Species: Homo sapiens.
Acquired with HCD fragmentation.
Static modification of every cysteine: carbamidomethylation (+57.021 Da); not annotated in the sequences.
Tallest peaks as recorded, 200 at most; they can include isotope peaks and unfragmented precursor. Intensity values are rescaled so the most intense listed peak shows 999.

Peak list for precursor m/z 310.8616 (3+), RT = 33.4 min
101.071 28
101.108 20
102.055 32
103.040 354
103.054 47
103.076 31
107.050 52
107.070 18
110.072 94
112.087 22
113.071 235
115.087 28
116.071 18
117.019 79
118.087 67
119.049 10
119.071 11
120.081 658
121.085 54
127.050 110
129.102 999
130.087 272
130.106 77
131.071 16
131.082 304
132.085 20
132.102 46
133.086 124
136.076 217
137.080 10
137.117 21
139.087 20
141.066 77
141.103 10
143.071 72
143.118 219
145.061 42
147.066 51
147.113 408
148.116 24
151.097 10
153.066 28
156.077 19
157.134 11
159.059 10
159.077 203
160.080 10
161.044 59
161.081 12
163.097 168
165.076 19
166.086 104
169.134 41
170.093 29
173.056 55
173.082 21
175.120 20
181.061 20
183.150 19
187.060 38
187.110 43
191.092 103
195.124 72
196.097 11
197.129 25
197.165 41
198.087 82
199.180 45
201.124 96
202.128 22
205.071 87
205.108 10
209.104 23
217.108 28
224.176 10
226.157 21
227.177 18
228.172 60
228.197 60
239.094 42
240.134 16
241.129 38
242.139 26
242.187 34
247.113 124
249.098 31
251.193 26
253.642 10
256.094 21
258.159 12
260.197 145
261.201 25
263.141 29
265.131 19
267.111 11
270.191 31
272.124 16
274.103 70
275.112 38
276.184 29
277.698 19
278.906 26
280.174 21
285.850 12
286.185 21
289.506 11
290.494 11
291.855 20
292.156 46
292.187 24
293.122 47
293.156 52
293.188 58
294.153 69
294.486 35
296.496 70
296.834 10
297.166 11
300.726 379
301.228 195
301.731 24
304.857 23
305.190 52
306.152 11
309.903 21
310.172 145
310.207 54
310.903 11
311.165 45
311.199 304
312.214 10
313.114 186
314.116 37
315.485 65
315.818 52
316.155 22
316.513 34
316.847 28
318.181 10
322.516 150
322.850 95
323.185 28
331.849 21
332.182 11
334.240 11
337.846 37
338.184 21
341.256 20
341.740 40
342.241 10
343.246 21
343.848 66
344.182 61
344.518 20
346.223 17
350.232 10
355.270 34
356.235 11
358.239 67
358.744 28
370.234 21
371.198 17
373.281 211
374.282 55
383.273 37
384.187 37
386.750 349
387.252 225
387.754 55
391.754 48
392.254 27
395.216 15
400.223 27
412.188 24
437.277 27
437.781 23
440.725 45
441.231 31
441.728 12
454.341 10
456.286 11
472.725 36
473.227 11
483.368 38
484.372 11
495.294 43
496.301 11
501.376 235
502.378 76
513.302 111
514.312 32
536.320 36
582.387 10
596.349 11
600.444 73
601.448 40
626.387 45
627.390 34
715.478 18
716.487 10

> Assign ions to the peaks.
101.108 = immonium K, 129.102 = y1-H2O, 130.087 = y1-NH3, 130.106 = y1-H2O iso1, 131.082 = a2, 132.085 = a2 iso1, 141.066 = b2-H2O, 147.113 = y1, 148.116 = y1 iso1, 159.077 = b2, 160.080 = b2 iso1, 198.087 = b3-H2O, 242.187 = y2-H2O, 251.193 = y4^2+, 256.094 = int(TGD-H2O), 260.197 = y2, 261.201 = y2 iso1, 272.124 = int(GDV), 274.103 = int(TGD), 300.726 = y5^2+, 301.228 = y5^2+ iso1, 301.731 = y5^2+ iso2, 304.857 = precursor-H2O^3+, 313.114 = b4-H2O, 314.116 = b4-H2O iso1, 341.256 = int(VKL), 355.270 = y3-H2O, 358.239 = y6^2+, 358.744 = y6^2+ iso1, 373.281 = y3, 374.282 = y3 iso1, 386.750 = y7^2+, 387.252 = y7^2+ iso1, 387.754 = y7^2+ iso2, 437.277 = y8^2+, 437.781 = y8^2+ iso1, 454.341 = int(VKLL), 483.368 = y4-H2O, 484.372 = y4-H2O iso1, 501.376 = y4, 502.378 = y4 iso1, 600.444 = y5, 601.448 = y5 iso1, 715.478 = y6, 716.487 = y6 iso1

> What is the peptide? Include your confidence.
GTGDVKLLK
Probability correct: 0.99

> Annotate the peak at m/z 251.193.
It is y4^2+ at m/z 251.193: the last 4 residues (KLLK), charge 2+.

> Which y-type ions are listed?
y1, y2, y3, y4, y5, y6, y7 and y8.

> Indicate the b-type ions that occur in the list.
b2.